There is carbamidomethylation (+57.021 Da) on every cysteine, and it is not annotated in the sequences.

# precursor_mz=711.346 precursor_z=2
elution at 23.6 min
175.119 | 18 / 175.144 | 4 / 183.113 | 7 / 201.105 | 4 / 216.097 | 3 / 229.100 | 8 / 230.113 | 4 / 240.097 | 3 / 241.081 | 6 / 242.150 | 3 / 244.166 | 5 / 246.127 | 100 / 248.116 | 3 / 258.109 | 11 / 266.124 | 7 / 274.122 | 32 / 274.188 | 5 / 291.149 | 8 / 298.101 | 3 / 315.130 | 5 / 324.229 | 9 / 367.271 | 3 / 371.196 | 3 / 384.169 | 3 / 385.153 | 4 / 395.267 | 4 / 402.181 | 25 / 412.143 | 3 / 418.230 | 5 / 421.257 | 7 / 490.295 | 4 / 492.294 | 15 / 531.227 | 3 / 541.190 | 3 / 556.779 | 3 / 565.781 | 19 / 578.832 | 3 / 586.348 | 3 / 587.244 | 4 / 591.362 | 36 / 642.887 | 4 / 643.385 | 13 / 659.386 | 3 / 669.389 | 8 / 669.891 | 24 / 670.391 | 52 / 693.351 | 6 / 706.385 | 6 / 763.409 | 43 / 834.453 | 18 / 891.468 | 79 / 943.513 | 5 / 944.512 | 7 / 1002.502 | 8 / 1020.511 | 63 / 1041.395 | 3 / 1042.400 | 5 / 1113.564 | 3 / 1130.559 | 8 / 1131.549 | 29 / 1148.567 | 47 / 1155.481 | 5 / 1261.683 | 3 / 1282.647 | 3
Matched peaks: 175.119 is y1 | 230.113 is int QE-CO | 240.097 is int QE-H2O | 242.150 is int LQ | 246.127 is a2 | 258.109 is int QE | 274.122 is b2 | 274.188 is y2 | 315.130 is int QEG | 371.196 is int LQE | 384.169 is b3-H2O | 385.153 is b3-NH3 | 402.181 is b3 | 421.257 is y3 | 492.294 is y4 | 531.227 is b4 | 565.781 is y11-H2O 2+ | 591.362 is y5 | 706.385 is y6 | 763.409 is y7 | 834.453 is y8 | 891.468 is y9 | 1002.502 is y10-H2O | 1020.511 is y10 | 1130.559 is y11-H2O | 1131.549 is y11-NH3 | 1148.567 is y11
Likeliest peptide: CLQEGAGDVAFVR
Estimated probability: 99%
Modified residues: only the fixed ones
Formula: C60H96N18O20S
Calculated mass: 1420.6769 Da
Intensity explained: 71%
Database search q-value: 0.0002
From protein: Lactotransferrin (LTF, M3YUR9)
Order not fixed by the main ion series: C1-L2

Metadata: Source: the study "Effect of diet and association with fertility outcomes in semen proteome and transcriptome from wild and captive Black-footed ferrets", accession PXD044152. The origin of the sample is Mustela nigripes. The sample: material: semen (pooled by diet group); method: C18 nanoLC 60 min, Orbitrap Exploris 480, data-dependent acquisition. Proteins were cut into peptides with trypsin.